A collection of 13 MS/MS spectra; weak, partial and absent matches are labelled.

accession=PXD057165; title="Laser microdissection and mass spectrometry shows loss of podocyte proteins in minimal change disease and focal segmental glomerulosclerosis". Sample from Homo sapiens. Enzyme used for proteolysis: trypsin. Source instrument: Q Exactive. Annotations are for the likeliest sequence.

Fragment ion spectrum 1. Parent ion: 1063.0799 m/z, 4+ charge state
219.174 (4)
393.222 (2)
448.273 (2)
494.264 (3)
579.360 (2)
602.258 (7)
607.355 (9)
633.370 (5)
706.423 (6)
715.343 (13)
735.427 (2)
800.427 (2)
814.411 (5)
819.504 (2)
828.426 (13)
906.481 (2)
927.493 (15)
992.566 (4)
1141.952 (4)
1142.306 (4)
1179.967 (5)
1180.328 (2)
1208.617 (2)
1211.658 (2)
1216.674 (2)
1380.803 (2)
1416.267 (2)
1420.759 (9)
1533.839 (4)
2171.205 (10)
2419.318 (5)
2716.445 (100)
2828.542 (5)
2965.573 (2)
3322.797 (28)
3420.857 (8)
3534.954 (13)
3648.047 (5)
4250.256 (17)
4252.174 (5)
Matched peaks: 393.22: int(LAAH), 448.27: y4, 602.26: b5, 715.34: b6, 735.43: y7, 800.43: a7, 828.43: b7, 927.49: b8, 992.57: y10, 1216.67: y35³⁺, 1380.80: y13, 1420.76: b13, 1533.84: b14, 2171.21: y21, 2419.32: y23, 2716.45: y26, 3322.80: y32, 3534.95: y34, 3648.05: y35
Interpretation: LLSHC(triox)LLVTLAAHLPAEFTPAVHASLDKFLASVSTVLTSK - speculative, 35%; else anything else - fair, 65%

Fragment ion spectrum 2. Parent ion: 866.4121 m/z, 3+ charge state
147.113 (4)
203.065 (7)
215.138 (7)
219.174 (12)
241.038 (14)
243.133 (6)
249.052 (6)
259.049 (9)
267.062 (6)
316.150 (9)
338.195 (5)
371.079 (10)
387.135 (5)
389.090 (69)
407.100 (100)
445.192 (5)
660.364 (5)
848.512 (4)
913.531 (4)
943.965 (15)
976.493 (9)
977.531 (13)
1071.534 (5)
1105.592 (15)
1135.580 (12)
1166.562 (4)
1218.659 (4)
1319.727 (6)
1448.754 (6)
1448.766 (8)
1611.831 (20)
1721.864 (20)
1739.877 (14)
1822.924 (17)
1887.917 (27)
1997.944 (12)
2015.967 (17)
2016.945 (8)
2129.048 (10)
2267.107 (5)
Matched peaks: no ion series assigned
Interpretation: no peptide assigned

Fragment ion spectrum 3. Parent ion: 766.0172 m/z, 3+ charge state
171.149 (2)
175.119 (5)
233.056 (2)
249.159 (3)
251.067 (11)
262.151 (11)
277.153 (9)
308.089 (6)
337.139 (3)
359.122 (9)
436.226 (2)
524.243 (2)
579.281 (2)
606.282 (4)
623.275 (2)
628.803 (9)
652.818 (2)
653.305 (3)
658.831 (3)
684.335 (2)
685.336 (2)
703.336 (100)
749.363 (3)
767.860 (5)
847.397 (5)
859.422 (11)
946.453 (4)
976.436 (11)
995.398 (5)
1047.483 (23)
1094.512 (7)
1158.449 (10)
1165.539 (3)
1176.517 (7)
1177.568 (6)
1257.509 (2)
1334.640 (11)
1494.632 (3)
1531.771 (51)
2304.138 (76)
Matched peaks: 175.12: y1, 262.15: y2, 524.24: b8²⁺, 606.28: y6, 623.28: b10-H2O²⁺, 684.34: b5, 703.34: y7, 847.40: b6, 859.42: y9, 946.45: y10, 976.44: b7, 1047.48: b8, 1176.52: b9, 1494.63: b13
Interpretation: K(me)YTYNYEAESSSGVPGTADSR - good, 85%; else anything else - speculative, 15%

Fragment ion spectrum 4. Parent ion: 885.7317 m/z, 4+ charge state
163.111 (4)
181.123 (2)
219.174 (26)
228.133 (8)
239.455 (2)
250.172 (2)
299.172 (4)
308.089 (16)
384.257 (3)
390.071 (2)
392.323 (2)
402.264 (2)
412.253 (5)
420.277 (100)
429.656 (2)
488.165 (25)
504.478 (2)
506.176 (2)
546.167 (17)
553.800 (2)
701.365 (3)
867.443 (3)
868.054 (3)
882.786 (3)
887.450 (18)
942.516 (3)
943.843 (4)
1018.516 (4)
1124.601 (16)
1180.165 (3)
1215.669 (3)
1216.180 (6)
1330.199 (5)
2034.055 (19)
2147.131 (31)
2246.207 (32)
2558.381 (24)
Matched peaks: no ion series assigned
Interpretation: unknown

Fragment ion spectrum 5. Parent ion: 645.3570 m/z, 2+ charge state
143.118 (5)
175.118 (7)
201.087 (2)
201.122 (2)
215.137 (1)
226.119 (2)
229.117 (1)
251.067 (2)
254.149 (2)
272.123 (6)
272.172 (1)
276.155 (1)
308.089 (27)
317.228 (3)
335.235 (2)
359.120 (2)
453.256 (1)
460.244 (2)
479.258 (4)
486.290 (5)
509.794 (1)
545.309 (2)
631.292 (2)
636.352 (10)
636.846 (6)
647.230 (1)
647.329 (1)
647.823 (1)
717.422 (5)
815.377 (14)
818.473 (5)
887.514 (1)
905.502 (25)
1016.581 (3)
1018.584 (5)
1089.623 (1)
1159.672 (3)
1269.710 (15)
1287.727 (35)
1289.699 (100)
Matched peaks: 175.12: y1, 201.09: b2, 272.12: b3, 317.23: y2, 453.26: y8²⁺, 509.79: y9²⁺, 545.31: y10²⁺, 636.35: p-H2O²⁺, 636.85: p-NH3²⁺, 717.42: y6, 818.47: y7, 905.50: y8, 1018.58: y9, 1089.62: y10, 1289.70: p
Interpretation: EAALSTALSEK(me)R - good, 90%

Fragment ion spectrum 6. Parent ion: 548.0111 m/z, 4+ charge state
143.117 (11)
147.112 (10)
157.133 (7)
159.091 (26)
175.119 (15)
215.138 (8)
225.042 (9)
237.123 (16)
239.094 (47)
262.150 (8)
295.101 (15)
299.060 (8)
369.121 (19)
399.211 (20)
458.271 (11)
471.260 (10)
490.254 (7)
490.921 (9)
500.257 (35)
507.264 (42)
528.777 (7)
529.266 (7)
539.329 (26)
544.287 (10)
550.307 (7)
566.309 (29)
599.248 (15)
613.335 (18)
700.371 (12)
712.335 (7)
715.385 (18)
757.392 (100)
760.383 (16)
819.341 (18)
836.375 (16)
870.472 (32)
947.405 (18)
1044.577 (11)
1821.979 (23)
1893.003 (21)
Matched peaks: 159.09: imm(W), 175.12: y1, 215.14: int(LT), 262.15: y2, 399.21: y3, 471.26: y9²⁺, 500.26: y4, 528.78: y10²⁺, 544.29: b4, 613.34: y5, 700.37: y6, 757.39: y7, 819.34: b6, 836.38: b14-H2O²⁺, 870.47: y8, 947.41: b7
Interpretation: C(cam)QK(me)IC(cam)DQWDALGSLTHSR - good, 85%; else anything else - speculative, 15%

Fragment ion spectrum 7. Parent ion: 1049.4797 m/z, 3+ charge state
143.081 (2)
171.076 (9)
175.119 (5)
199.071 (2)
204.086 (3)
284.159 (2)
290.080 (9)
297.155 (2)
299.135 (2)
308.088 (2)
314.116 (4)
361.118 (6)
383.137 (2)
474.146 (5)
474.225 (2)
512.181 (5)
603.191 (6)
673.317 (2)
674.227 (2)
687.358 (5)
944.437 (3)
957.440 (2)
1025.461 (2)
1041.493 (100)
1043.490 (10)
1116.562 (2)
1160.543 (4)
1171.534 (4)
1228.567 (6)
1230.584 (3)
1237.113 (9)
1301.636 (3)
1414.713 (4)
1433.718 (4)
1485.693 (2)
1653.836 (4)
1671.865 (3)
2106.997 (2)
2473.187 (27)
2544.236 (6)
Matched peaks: 175.12: y1, 290.08: int(C(cam)E), 297.16: int(PAQ), 314.12: b3, 361.12: int(C(cam)EA), 474.15: b4, 603.19: b5, 674.23: b6, 687.36: y5, 944.44: y7, 1041.49: y8, 1237.11: y22²⁺, 2473.19: y22, 2544.24: y23
Interpretation: C(pyrocam)AVC(cam)EAPAQAVAVHSQDQSIPPC(cam)PQTWR - tentative, 40%; else anything else - tentative, 60%

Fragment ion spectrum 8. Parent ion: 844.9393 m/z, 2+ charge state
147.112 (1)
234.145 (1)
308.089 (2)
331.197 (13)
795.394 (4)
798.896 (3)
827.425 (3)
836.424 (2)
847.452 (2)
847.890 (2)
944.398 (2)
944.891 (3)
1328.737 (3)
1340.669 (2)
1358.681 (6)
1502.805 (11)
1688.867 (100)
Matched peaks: 147.11: y1, 234.15: y2, 331.20: y3, 827.43: b9, 836.42: p-NH3²⁺, 1328.74: y13, 1340.67: b14-H2O, 1358.68: b14, 1502.81: y15, 1688.87: p
Interpretation: ADSSPVK(me)AGVETTTPSK - speculative, 35%; else anything else - fair, 65%

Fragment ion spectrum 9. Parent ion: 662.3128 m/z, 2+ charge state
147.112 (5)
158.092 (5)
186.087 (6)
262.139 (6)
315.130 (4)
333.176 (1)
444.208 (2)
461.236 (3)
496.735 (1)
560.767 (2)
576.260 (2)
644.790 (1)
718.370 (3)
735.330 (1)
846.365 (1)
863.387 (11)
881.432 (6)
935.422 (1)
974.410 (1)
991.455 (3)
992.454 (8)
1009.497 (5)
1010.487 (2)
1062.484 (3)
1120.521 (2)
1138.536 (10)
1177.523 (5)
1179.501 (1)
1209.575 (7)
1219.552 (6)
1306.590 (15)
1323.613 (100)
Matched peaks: 147.11: y1, 158.09: a2, 186.09: b2, 262.14: y2, 315.13: b3, 333.18: y3, 444.21: y4-NH3, 461.24: y4, 496.74: y8-NH3²⁺, 560.77: y9-H2O²⁺, 576.26: y5, 718.37: y6, 846.37: b7-NH3, 863.39: b7, 881.43: y7, 974.41: b8-NH3, 991.46: b8, 1009.50: y8, 1062.48: b9, 1120.52: y9-H2O, 1138.54: y9, 1177.52: b10, 1209.58: y10, 1323.61: p
Interpretation: NAEQYK(me)DQADK - good, 90%

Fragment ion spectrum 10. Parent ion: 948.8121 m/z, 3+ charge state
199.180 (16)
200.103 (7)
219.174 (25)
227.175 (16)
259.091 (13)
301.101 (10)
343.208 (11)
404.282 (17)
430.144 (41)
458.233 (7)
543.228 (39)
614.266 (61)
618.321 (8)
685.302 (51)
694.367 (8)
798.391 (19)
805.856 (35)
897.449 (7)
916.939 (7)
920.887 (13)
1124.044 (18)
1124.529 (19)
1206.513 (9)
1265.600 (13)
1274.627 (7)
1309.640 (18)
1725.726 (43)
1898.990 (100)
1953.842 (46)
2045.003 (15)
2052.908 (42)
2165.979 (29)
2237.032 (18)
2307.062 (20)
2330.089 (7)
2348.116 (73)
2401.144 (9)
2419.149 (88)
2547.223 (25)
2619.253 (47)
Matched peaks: 199.18: a2, 227.18: b2, 618.32: y5, 916.94: y17²⁺, 1124.04: y21²⁺, 1206.51: y11, 1265.60: y24-NH3²⁺, 1309.64: y25²⁺, 2045.00: y19, 2330.09: y22-H2O, 2348.12: y22, 2401.14: y23-H2O, 2419.15: y23, 2547.22: y24
Interpretation: ILAQATSDLVNAIK(me)ADAEGESDLENSR - speculative, 25%; else ILAQATSDLVNAIKAD(me)AEGESDLENSR - speculative, 5%; else anything else - fair, 70%
These differ only in where the modification sits.

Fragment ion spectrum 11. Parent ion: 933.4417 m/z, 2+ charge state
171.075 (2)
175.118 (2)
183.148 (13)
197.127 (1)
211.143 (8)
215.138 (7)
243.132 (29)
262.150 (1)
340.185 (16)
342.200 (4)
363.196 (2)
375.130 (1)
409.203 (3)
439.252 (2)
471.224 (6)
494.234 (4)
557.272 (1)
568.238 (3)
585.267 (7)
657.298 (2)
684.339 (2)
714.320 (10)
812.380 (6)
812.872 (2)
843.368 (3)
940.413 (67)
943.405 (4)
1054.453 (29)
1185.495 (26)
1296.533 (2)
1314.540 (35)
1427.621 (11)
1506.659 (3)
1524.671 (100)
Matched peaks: no ion series assigned
Interpretation: unidentified

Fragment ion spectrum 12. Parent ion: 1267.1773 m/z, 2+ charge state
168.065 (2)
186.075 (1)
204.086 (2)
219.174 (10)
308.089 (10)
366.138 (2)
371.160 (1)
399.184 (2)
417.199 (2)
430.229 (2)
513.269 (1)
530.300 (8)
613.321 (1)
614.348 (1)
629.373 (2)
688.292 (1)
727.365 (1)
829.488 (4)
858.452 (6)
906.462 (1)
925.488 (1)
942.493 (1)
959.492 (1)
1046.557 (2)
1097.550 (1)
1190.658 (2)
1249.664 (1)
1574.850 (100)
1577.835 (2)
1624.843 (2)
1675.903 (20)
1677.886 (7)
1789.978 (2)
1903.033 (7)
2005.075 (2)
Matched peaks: 399.18: b4-H2O, 417.20: b4, 430.23: int(TLTN), 513.27: y5-NH3, 530.30: y5, 613.32: b6-H2O, 629.37: y6, 727.37: b7-H2O, 829.49: y8, 858.45: b8, 942.49: b9-NH3, 959.49: b9, 1574.85: y15, 1675.90: y16, 1903.03: y18
Interpretation: N(deam)SITLTNLTPGTEYVVSIVALNGR - fair, 80%; else anything else - speculative, 20%

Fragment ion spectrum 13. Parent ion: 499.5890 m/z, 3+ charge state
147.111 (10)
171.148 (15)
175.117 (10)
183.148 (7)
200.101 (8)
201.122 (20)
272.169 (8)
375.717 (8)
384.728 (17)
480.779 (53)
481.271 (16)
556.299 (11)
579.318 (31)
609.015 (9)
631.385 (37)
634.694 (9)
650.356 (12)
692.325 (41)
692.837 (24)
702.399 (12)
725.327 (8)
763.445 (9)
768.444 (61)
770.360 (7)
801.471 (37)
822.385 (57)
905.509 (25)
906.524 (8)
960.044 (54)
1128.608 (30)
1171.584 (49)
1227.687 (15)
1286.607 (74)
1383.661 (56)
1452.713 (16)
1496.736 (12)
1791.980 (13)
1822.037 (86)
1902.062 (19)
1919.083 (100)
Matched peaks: no ion series assigned
Interpretation: none found